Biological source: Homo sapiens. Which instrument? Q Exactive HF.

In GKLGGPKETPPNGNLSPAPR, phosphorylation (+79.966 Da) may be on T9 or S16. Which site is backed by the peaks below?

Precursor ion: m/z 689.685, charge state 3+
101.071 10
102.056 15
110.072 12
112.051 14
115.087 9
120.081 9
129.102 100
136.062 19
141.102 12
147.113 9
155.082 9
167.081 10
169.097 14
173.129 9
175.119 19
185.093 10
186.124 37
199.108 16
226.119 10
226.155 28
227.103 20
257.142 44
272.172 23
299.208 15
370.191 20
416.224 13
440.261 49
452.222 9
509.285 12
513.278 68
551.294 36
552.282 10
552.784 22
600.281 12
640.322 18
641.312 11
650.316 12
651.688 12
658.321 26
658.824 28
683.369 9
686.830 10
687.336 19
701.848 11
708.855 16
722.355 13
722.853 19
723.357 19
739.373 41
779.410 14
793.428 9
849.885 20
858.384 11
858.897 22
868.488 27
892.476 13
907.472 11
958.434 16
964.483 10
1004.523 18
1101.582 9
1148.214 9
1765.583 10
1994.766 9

The observation of y11++ at 600.281 and b9 at 868.488 is consistent with S16 and inconsistent with T9. Answer: S16 (GKLGGPKETPPNGNLS(ph)PAPR).

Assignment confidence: confident, 99%
Identified fragments: imm E (102.056); b3-H2O++ (141.102); b2-NH3 (169.097); y1 (175.119); b2 (186.124); y2 (272.172); b3 (299.208); y4 (440.261); y5-H3PO4 (509.285); y11-H3PO4++ (551.294); y11++ (600.281); y8-H3PO4 (793.428); b9 (868.488); y18-H3PO4++ (892.476); y9-H3PO4 (907.472); y10-H3PO4 (1004.523); y11-H3PO4 (1101.582)